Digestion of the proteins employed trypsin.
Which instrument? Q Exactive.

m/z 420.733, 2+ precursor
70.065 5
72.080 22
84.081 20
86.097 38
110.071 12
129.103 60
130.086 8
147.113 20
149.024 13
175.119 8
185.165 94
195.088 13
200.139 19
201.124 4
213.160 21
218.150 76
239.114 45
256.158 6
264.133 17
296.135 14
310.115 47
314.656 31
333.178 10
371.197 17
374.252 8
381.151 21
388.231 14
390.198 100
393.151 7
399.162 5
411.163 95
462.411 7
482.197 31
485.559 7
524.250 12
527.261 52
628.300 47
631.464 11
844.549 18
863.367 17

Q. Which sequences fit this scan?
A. {"VITHGDAK": 0.99}

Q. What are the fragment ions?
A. {"immonium V": 72.080, "immonium K-NH3": 84.081, "immonium L/I": 86.097, "immonium H": 110.071, "y1-H2O+": 129.103, "y1-NH3+": 130.086, "y1+": 147.113, "a2+": 185.165, "internal-HG": 195.088, "y2-H2O+": 200.139, "y2-NH3+": 201.124, "b2+": 213.160, "y2+": 218.150, "internal-TH": 239.114, "y5++": 264.133, "internal-THG": 296.135, "internal-HGD": 310.115, "y6++": 314.656, "y3+": 333.178, "y7++": 371.197, "internal-HGDA": 381.151, "y4+": 390.198, "internal-THGD": 411.163, "y5+": 527.261, "y6+": 628.300}

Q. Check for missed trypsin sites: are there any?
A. The peptide contains none.

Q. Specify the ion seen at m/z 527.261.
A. That's y5+ at m/z 527.261, in other words the last 5 residues (HGDAK), charge 1+.

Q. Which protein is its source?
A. Myosin regulatory light chain 11 (Myl11, P97457), residues 159 to 166; number of other genes with the same peptide: 1.

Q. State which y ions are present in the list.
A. y1, y2, y3, y4, y5, y6 and y7.